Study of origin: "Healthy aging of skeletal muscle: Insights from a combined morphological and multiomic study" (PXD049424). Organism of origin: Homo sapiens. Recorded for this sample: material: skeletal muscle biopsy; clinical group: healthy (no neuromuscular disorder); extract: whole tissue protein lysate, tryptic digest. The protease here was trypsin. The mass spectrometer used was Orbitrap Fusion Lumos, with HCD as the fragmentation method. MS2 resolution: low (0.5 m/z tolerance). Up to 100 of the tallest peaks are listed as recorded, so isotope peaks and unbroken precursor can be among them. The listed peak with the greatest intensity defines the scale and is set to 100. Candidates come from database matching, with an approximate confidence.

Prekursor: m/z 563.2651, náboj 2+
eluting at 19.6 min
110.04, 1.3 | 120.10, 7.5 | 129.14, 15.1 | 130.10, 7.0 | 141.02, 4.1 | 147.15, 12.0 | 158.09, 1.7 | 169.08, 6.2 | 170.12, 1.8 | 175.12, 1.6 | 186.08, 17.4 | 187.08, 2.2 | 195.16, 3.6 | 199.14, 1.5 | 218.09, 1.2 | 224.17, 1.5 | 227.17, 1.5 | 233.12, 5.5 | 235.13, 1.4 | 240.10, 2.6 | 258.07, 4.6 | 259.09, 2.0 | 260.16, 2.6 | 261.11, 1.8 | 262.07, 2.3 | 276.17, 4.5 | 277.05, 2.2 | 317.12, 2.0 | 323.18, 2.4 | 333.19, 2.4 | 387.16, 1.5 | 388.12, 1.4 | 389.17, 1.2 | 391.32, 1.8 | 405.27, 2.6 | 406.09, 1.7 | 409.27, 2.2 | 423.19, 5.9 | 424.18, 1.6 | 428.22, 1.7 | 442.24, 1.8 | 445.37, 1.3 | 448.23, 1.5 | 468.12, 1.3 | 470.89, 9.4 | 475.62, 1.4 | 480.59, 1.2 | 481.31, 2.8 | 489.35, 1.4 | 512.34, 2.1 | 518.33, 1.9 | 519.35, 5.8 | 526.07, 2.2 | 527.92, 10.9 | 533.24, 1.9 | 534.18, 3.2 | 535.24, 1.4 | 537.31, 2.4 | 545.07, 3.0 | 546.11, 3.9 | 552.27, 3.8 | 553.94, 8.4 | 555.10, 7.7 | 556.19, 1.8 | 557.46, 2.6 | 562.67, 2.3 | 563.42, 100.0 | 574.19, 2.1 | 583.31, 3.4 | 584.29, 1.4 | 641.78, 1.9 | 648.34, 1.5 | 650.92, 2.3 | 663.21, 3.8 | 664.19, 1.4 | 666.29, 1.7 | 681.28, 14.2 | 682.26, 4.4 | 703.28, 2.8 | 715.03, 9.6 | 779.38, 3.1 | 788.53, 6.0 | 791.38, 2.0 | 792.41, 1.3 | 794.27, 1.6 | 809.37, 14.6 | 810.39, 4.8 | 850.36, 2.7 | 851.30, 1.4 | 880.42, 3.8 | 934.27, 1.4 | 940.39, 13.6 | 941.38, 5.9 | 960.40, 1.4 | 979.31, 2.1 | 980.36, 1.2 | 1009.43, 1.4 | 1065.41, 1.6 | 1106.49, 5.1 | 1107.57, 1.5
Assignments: y1 +K at 147.15, y2 +E at 276.17, y3 +F at 423.19, y4 +E at 552.27, y5 +E at 681.28, y6 +K at 809.37, y7 +M at 940.39, y7^2+ at 470.89, y8^2+ +N at 527.92, b2 +AN at 186.08, b3 +M at 317.12, b4 +K at 445.37, b5 +E at 574.19, b6 +E at 703.28, b7 +F at 850.36, b8 +E at 979.31, y1-18 at 129.14, y2-18 at 258.07, y6-18 at 791.38, b2-17 at 169.08, a2 at 158.09, prec-18^2+ at 553.94, immonium F at 120.10, y3 M+1 at 424.18, y5 M+1 at 682.26, y6 M+1 at 810.39, b7 M+1 at 851.30, y7 M+1 at 941.38, b8 M+1 at 980.36
Assignment: ANMKEEFEK [almost certain, 99%]
Molecular formula: C48H76N12O17S | Error: -1.4 ppm | Share of listed intensity explained: 40% | Bond coverage: 8 of 8 | Observed mass: 1124.516 Da | Specificity: one end was not made by the enzyme | Order not fixed by the main ion series: none